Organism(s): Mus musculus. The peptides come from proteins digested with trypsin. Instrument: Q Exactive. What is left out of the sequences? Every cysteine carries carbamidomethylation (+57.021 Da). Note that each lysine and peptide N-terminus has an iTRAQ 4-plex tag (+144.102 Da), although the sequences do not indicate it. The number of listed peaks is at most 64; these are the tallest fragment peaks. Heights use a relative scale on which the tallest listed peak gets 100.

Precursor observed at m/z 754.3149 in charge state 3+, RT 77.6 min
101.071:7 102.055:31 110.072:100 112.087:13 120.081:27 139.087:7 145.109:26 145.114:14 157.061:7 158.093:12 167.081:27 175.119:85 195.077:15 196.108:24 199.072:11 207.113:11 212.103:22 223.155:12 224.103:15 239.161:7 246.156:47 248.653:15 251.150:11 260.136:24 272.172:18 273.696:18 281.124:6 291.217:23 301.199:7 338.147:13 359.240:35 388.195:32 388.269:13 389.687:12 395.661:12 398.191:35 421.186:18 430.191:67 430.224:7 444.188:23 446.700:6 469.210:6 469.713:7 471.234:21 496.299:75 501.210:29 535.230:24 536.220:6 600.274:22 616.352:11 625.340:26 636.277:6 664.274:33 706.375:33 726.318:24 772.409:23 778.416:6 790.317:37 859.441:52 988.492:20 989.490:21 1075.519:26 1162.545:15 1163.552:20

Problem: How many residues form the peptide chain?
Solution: 18 residues.

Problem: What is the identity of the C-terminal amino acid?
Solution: Residue: arginine (R).

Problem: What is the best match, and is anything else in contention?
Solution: DQM[Oxidation]EGS[Phospho]PNSSESFEHIAR
Chance of being right: 0.99
Runners-up: none in contention

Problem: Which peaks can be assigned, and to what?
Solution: imm. Q (101.071), imm. E (102.055), imm. H (110.072), imm. R-NH3 (112.087), imm. F (120.081), tag ion (145.109), y1-NH3 (158.093), y1 (175.119), int(PN) (212.103), int(HI-CO) (223.155), y2 (246.156), y4²⁺ (248.653), int(HI) (251.150), b1 (260.136), y3 (359.240), b2 (388.195), y7²⁺ (430.224), b3-CH4SO (471.234), y4 (496.299), int(SFEH) (501.210), b3 (535.230), b4-CH4SO (600.274), y5 (625.340), a4 (636.277), b4 (664.274), y6 (772.409), b6-H3PO4 (790.317), y7 (859.441), y8 (988.492), y8 M+1 (989.490), y9 (1075.519), y10 (1162.545), y10 M+1 (1163.552)

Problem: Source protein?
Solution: Protein PRRC2C (Prrc2c, Q3TLH4), residues 750 to 767.

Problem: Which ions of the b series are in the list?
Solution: b1, b2, b3 and b4.